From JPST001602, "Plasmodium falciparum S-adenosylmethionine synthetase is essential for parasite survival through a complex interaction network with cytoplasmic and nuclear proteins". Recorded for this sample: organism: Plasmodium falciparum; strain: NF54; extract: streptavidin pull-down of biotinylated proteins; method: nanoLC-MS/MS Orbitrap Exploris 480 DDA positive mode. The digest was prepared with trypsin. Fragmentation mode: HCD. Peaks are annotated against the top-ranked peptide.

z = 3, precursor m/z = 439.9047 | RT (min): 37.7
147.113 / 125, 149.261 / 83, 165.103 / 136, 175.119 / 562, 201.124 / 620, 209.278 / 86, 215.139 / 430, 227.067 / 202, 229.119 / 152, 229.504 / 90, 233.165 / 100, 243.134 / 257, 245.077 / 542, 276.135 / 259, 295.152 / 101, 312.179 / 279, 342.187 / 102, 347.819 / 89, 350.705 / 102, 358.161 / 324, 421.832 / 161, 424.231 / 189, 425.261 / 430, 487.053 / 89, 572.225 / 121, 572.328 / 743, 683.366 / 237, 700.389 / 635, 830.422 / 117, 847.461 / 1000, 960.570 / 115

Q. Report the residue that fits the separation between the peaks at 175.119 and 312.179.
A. Here the gap is 137.060, a match for histidine (H) with its residue mass of 137.059.

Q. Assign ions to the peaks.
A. 175.119 [y1 +R], 312.179 [y2 +H], 425.261 [y3 +L], 572.328 [y4 +F], 700.389 [y5 +Q], 350.705 [y5²⁺], 847.461 [y6 +F], 424.231 [y6²⁺], 243.134 [b2 +IE], 358.161 [b3 +D], 295.152 [y2-NH3], 683.366 [y5-NH3], 342.187 [y5-NH3²⁺], 830.422 [y6-NH3], 215.139 [a2], 201.124 [internal DI-CO], 227.067 [internal ED-H2O], 229.119 [internal DI], 245.077 [internal ED], 276.135 [internal FQ]

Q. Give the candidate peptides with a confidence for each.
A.
1. IEDIFQFLHR 99%

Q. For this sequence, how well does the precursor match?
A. The m/z calculates to 439.9032, so the error is +3.4 ppm.